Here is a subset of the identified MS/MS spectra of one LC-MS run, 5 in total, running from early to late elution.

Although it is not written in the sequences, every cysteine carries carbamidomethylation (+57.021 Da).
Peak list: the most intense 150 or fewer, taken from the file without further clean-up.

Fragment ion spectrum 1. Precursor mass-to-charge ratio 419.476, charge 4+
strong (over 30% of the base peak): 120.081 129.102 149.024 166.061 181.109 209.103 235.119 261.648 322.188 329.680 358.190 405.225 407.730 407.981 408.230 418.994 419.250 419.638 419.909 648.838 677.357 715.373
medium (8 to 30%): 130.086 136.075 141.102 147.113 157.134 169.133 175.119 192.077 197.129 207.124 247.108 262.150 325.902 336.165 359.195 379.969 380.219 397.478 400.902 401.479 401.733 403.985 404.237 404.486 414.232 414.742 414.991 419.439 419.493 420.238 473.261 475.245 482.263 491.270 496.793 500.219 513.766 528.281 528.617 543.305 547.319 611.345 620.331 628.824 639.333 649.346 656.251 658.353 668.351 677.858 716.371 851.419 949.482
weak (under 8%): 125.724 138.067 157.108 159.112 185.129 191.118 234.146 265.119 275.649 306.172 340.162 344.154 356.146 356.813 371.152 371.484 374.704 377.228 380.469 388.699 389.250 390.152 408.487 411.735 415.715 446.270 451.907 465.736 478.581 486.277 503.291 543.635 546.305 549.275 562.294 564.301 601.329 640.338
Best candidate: LAHPVAHPHPDNK[GG]K, very strong, 99%
Molecular formula: C74H115N25O20 | Matched intensity: 17% | Bonds covered: 8 of 13 | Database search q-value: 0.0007 | Protein: Interleukin-1 receptor-associated kinase-like 2 (Irak2, Q8CFA1) | Order taken from the database: L1-A2, V5-H7, P8-H9, P10-D11
Identified fragments:
m/z 129.10: y_1-H2O
m/z 130.09: y_1-NH3
m/z 147.11: y_1
m/z 157.13: a_2
m/z 185.13: b_2
m/z 322.19: b_3
m/z 358.19: y_5++
m/z 389.25: y_2
m/z 451.91: y_11+++
m/z 475.25: y_7++
m/z 503.29: y_3
m/z 628.82: y_10++
m/z 668.35: y_11-H2O++
m/z 677.36: y_11++
m/z 677.86: y_11++ M+1
m/z 715.37: y_5
m/z 716.37: y_5 M+1
m/z 949.48: y_7

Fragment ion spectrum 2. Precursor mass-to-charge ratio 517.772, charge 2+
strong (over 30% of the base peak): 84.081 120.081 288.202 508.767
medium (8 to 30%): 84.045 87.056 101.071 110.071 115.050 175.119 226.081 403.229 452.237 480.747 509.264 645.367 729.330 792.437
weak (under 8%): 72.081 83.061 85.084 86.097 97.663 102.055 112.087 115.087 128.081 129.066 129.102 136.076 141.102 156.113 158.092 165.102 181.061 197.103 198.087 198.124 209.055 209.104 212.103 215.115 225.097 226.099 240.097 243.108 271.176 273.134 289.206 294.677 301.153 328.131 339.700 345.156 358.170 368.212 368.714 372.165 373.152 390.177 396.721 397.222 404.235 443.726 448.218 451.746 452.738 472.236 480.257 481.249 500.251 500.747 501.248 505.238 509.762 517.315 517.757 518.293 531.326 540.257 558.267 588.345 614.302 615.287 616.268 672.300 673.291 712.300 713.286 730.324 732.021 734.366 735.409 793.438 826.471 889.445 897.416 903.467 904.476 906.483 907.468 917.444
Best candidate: QNFK[GG]DLR, very strong, 99%
Molecular formula: C44H71N15O14 | Matched intensity: 64% | Bonds covered: 6 of 6 | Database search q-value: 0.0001 | Protein: Major vault protein (Mvp, Q9EQK5) | Order taken from the database: none
Identified fragments:
m/z 84.05: imm Q-NH3
m/z 86.10: imm L/I
m/z 87.06: imm N
m/z 101.07: a_1
m/z 112.09: imm R-NH3
m/z 120.08: imm F
m/z 158.09: y_1-NH3
m/z 175.12: y_1
m/z 215.12: a_2
m/z 225.10: b_2-H2O
m/z 226.08: b_2-NH3
m/z 226.10: b_2-H2O M+1
m/z 243.11: b_2
m/z 271.18: y_2-NH3
m/z 288.20: y_2
m/z 289.21: y_2 M+1
m/z 358.17: int K[GG]D
m/z 372.17: b_3-H2O
m/z 373.15: b_3-NH3
m/z 390.18: b_3
m/z 396.72: y_5++
m/z 397.22: y_5++ M+1
m/z 403.23: y_3
m/z 404.24: y_3 M+1
m/z 505.24: int FK[GG]D
m/z 508.77: precursor-H2O++
m/z 509.26: precursor-H2O++ M+1
m/z 509.76: precursor-H2O++ M+2
m/z 614.30: b_4-H2O
m/z 615.29: b_4-NH3
m/z 645.37: y_4
m/z 729.33: b_5-H2O
m/z 792.44: y_5
m/z 793.44: y_5 M+1
m/z 889.45: y_6-NH3
m/z 906.48: y_6

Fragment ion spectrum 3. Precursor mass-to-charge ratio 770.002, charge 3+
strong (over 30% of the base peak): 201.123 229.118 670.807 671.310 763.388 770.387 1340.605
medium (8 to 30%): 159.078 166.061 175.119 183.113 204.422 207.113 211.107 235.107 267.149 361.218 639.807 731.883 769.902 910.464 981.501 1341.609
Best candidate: EVFSSSDTDPDM[Oxidation]AFCK[GG]SVR, strong, 90%
Molecular formula: C95H146N26O37S2 | Matched intensity: 76% | Bonds covered: 7 of 18 | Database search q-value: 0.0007 | Protein: Multifunctional procollagen lysine hydroxylase and glycosyltransferase LH3 (Plod3, Q9R0E1) | Order taken from the database: E1-V2, F3-D9, P10-M12, C15-K16, S17-V18
Identified fragments:
m/z 175.12: y_1
m/z 201.12: a_2
m/z 207.11: int FS-CO
m/z 211.11: b_2-H2O
m/z 229.12: b_2
m/z 235.11: int FS
m/z 361.22: y_3
m/z 670.81: y_10++
m/z 671.31: y_10++ M+1
m/z 763.39: y_5
m/z 910.46: y_6
m/z 981.50: y_7
m/z 1340.61: y_10
m/z 1341.61: y_10 M+1

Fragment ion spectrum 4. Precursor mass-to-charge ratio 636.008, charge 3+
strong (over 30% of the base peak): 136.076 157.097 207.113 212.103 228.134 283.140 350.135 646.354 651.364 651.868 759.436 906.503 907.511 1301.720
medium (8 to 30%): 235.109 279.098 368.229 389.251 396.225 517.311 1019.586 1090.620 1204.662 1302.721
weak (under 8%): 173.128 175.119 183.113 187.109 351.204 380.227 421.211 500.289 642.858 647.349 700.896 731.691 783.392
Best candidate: GVAYDVPNAIFLEQK[GG]K, very strong, 98%
Molecular formula: C87H136N22O26 | Matched intensity: 92% | Bonds covered: 12 of 15 | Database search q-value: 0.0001 | Protein: Lanosterol 14-alpha demethylase (Cyp51a1, Q8K0C4) | Order taken from the database: G1-V2, Y4-D5, K15-K16
Identified fragments:
m/z 136.08: imm Y
m/z 157.10: b_2
m/z 207.11: int AY-CO
m/z 212.10: int PN
m/z 228.13: b_3
m/z 235.11: int AY
m/z 279.10: int YD
m/z 283.14: int PNA
m/z 350.14: int AYD
m/z 380.23: y_5++
m/z 389.25: y_2
m/z 396.23: int PNAI
m/z 500.29: y_3-NH3
m/z 517.31: y_3
m/z 642.86: y_10-NH3++
m/z 646.35: y_4
m/z 651.36: y_10++
m/z 651.87: y_10++ M+1
m/z 700.90: y_11++
m/z 759.44: y_5
m/z 906.50: y_6
m/z 907.51: y_6 M+1
m/z 1019.59: y_7
m/z 1090.62: y_8
m/z 1204.66: y_9
m/z 1301.72: y_10
m/z 1302.72: y_10 M+1

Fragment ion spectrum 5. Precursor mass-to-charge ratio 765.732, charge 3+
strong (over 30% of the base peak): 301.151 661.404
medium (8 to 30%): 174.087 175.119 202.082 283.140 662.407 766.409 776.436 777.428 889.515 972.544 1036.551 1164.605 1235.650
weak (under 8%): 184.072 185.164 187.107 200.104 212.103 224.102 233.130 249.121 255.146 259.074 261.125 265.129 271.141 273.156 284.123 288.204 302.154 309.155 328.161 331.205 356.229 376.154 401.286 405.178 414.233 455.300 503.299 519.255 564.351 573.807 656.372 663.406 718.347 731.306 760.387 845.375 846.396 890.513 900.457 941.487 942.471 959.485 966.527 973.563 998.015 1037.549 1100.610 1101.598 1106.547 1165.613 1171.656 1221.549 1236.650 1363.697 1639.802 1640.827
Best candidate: NSVLK[GG]FEQAQM[Oxidation]LDPYLIR, very strong, 99%
Molecular formula: C102H163N27O31S | Matched intensity: 82% | Bonds covered: 15 of 17 | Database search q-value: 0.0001 | Protein: Anaphase-promoting complex subunit 7 (Anapc7, Q9WVM3) | Order taken from the database: N1-S2, F6-E7
Identified fragments:
m/z 174.09: a_2
m/z 175.12: y_1
m/z 184.07: b_2-H2O
m/z 187.11: int SV
m/z 200.10: int QA
m/z 202.08: b_2
m/z 233.13: int M[Oxidation]L-CO
m/z 261.13: int M[Oxidation]L
m/z 273.16: a_3
m/z 283.14: b_3-H2O
m/z 284.12: b_3-NH3
m/z 288.20: y_2
m/z 301.15: b_3
m/z 302.15: b_3 M+1
m/z 328.16: int QAQ
m/z 331.21: y_5++
m/z 356.23: int LK[GG]
m/z 376.15: int M[Oxidation]LD
m/z 401.29: y_3
m/z 405.18: int FEQ
m/z 414.23: b_4
m/z 455.30: int VLK[GG]
m/z 503.30: int LK[GG]F
m/z 519.26: int K[GG]FE
m/z 564.35: y_4
m/z 573.81: y_9-H2O++
m/z 656.37: b_5
m/z 661.40: y_5
m/z 662.41: y_5 M+1
m/z 663.41: y_5 M+2
m/z 760.39: b_12++
m/z 776.44: y_6
m/z 889.52: y_7
m/z 890.51: y_7 M+1
m/z 941.49: y_14++
m/z 998.02: y_15++
m/z 1036.55: y_8
m/z 1037.55: y_8 M+1
m/z 1100.61: y_9-CH4SO
m/z 1164.61: y_9
m/z 1165.61: y_9 M+1
m/z 1171.66: y_10-CH4SO
m/z 1235.65: y_10
m/z 1236.65: y_10 M+1
m/z 1363.70: y_11
m/z 1639.80: y_13

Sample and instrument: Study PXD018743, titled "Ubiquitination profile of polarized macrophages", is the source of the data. Sample origin: Mus musculus. The study profiles protein ubiquitination in mouse macrophages polarized by different stimuli. Macrophages treated with PBS (control), LPS (pro-inflammatory) or IL-4 (alternative stimulation) were subjected to ubiquitin-remnant (K-ε-GG) peptide enrichment and label-free LC-MS/MS, one run per condition. Digestion protease: trypsin. The fragmentation method was HCD, and the measurements were made on Q Exactive.